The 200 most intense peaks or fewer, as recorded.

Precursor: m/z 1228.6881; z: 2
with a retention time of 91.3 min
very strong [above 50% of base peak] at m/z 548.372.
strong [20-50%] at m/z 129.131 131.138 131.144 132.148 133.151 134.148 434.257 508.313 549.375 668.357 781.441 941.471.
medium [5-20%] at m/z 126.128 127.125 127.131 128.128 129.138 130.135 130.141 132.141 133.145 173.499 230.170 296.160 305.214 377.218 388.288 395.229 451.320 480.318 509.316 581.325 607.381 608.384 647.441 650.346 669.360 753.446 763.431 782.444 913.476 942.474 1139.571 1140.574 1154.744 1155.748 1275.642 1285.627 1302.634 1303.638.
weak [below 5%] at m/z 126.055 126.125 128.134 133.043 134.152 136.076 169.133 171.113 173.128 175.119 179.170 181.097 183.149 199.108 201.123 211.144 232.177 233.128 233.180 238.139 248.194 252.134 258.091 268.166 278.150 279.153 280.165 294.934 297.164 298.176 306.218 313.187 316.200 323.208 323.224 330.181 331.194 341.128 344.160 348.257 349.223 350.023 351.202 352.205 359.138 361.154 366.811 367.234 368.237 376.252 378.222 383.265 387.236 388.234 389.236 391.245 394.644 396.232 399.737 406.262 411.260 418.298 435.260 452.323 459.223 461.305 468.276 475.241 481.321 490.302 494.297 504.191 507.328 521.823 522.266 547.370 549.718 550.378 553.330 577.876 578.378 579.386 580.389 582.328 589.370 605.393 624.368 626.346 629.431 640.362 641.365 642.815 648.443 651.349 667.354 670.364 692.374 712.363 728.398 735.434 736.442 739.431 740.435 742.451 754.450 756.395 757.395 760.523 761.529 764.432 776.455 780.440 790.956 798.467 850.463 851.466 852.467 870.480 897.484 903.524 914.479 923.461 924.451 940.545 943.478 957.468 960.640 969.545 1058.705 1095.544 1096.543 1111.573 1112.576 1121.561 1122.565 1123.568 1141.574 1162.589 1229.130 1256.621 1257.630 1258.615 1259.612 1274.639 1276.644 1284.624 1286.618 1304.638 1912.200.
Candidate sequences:
#1 (tmtpro)-EFSIC(cam)PTYPPTVIVPK(tmtpro): 99%
Mods: a TMTpro tag on the N-terminus, carbamidomethylation on C5 and a TMTpro tag on K16; Elemental formula: C103[13C]14H184N20[15N]4O30S; Calculated mass: 2455.3682 Da; Share of listed intensity explained: 86%; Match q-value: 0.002; Taxon: Rattus norvegicus; Measured neutral mass: 2455.362 Da
Assigned peaks:
126.125: tag reporter
126.128: tag reporter
127.125: tag reporter
127.131: tag reporter
128.128: tag reporter
128.134: tag reporter
129.131: tag reporter
129.138: tag reporter
130.135: tag reporter
130.141: tag reporter
131.138: tag reporter
131.144: tag reporter
132.141: tag reporter
132.148: tag reporter
133.043: imm. C(cam)
133.145: tag reporter
133.151: tag reporter
134.148: tag reporter
134.152: tag reporter
136.076: imm. Y
171.113: int. PT-CO
173.128: int. SI-CO
181.097: int. PT-H2O
199.108: int. PT
201.123: int. SI
258.091: int. C(cam)P
278.150: int. PPT-H2O
279.153: int. PPT-H2O iso1
280.165: int. PTV-H2O
296.160: int. PPT
297.164: int. PPT iso1
298.176: int. PTV
305.214: tag ion
306.218: tag ion iso1
341.128: int. C(cam)PT-H2O
359.138: int. C(cam)PT
361.154: int. SIC(cam)
395.229: int. PPTV
396.232: int. PPTV iso1
406.262: a1
411.260: int. PTVI
434.257: b1
435.260: b1 iso1
451.320: y1
452.323: y1 iso1
459.223: int. PTYP
508.313: int. PPTVI
509.316: int. PPTVI iso1
548.372: y2
549.375: y2 iso1
550.378: y2 iso2
553.330: a2
577.876: y8²⁺
578.378: y8²⁺ iso1
581.325: b2
582.328: b2 iso1
607.381: int. PPTVIV
608.384: int. PPTVIV iso1
629.431: y3-H2O
640.362: a3
641.365: a3 iso1
647.441: y3
648.443: y3 iso1
650.346: b3-H2O
651.349: b3-H2O iso1
668.357: b3
669.360: b3 iso1
670.364: b3 iso2
753.446: a4
754.450: a4 iso1
760.523: y4
761.529: y4 iso1
763.431: b4-H2O
764.432: b4-H2O iso1
781.441: b4
782.444: b4 iso1
913.476: a5
914.479: a5 iso1
923.461: b5-H2O
941.471: b5
942.474: b5 iso1
943.478: b5 iso2
960.640: y6
1111.573: a7
1112.576: a7 iso1
1121.561: b7-H2O
1122.565: b7-H2O iso1
1123.568: b7-H2O iso2
1139.571: b7
1140.574: b7 iso1
1141.574: b7 iso2
1154.744: y8
1155.748: y8 iso1
1274.639: a8
1275.642: a8 iso1
1276.644: a8 iso2
1284.624: b8-H2O
1285.627: b8-H2O iso1
1302.634: b8
1303.638: b8 iso1
1304.638: b8 iso2

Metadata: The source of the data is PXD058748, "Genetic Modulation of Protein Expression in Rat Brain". The sample comes from Rattus norvegicus. Recorded for this sample: material: whole brain. Proteins were proteolysed with trypsin. Fragment spectra were generated by HCD and measured on Orbitrap Fusion.